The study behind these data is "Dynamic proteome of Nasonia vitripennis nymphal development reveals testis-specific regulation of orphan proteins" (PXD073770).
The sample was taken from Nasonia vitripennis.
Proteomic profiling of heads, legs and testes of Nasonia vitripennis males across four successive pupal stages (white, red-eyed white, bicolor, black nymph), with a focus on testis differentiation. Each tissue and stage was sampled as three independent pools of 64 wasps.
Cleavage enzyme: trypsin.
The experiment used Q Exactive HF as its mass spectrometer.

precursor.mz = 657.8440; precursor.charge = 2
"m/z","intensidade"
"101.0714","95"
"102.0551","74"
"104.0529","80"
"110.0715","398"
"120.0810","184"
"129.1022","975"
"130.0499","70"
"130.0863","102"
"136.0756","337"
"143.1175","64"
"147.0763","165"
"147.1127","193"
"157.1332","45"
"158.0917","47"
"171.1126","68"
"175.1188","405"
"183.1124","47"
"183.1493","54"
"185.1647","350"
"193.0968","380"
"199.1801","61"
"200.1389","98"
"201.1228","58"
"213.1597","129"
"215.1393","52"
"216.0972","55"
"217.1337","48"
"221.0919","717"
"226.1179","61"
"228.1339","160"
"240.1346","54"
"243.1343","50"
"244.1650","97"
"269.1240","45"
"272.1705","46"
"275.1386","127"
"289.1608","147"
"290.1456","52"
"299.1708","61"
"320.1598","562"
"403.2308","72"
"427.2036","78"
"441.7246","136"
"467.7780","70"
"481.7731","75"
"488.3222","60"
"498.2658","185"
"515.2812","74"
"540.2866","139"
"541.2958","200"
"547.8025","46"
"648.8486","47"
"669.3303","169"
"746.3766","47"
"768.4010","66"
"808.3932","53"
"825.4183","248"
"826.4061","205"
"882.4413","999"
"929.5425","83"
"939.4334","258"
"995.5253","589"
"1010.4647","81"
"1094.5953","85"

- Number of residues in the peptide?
  12 residues in total.

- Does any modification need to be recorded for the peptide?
  No modifications to list.

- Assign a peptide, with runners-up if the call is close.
  GYVLGGVELHDR - 0.99

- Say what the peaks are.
  175.12 y1 | 290.15 y2 | 427.20 y3 | 540.29 y4 | 669.33 y5 | 768.40 y6 | 825.42 y7 | 882.44 y8 | 441.72 y8++ | 995.53 y9 | 498.27 y9++ | 1094.60 y10 | 547.80 y10++ | 221.09 b2 | 320.16 b3 | 158.09 y1-NH3 | 808.39 y7-NH3 | 193.10 a2 | 143.12 internal-LG-CO | 171.11 internal-LG | 185.16 internal-VL-CO | 213.16 internal-VL | 215.14 internal-EL-CO | 228.13 internal-LGG | 243.13 internal-EL | 102.06 imm E | 110.07 imm H | 136.08 imm Y

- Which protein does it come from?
  COP9 signalosome complex subunit 5 (A0A7M7PZ86), residues 326 to 337; number of other genes with the same peptide: 2.

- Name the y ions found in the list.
  y1, y2, y3, y4, y5, y6, y7, y8, y9 and y10.